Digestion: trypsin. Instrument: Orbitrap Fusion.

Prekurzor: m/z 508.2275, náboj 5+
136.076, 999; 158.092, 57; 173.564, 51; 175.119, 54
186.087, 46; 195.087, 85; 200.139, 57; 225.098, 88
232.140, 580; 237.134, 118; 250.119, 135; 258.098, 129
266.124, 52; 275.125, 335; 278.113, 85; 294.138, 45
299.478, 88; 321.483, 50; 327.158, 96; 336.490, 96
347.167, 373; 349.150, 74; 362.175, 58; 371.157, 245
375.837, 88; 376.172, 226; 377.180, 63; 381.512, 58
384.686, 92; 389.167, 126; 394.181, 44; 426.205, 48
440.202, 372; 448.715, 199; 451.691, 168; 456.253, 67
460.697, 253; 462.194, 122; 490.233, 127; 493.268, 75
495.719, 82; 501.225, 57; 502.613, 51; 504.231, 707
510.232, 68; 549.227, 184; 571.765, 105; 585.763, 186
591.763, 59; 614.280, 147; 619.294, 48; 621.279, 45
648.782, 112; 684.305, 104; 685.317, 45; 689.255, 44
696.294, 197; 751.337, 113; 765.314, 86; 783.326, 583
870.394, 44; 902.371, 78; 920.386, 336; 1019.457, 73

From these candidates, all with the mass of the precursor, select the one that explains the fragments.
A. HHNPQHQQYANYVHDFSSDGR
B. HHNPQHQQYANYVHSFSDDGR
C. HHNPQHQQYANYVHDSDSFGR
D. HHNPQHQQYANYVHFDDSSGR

B. Series b and y, matched ions: 22 for A, 25 for B, 21 for C and 21 for D.

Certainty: 0.99
Fragment assignments:
- 136.076: imm Y
- 158.092: y1-NH3
- 175.119: y1
- 186.087: internal-AN
- 195.087: b3²⁺
- 225.098: internal-HS
- 232.140: y2
- 237.134: internal-VH
- 250.119: internal-NY-CO
- 266.124: internal-QH
- 275.125: b2
- 278.113: internal-NY
- 336.490: b8³⁺
- 347.167: y3
- 349.150: internal-YAN
- 371.157: b3-H2O
- 376.172: b6²⁺
- 377.180: internal-NYV
- 389.167: b3
- 394.181: internal-QHQ
- 440.202: b7²⁺
- 451.691: y8-H2O²⁺
- 460.697: y8²⁺
- 462.194: y4
- 495.719: b8-NH3²⁺
- 501.225: y9-H2O²⁺
- 504.231: b8²⁺
- 510.232: y9²⁺
- 549.227: y5
- 585.763: b9²⁺
- 591.763: y10²⁺
- 614.280: b5
- 619.294: internal-PQHQQ
- 621.279: b10²⁺
- 648.782: y11²⁺
- 684.305: y12²⁺
- 696.294: y6
- 751.337: b6
- 765.314: y7-H2O
- 783.326: y7
- 902.371: y8-H2O
- 920.386: y8
- 1019.457: y9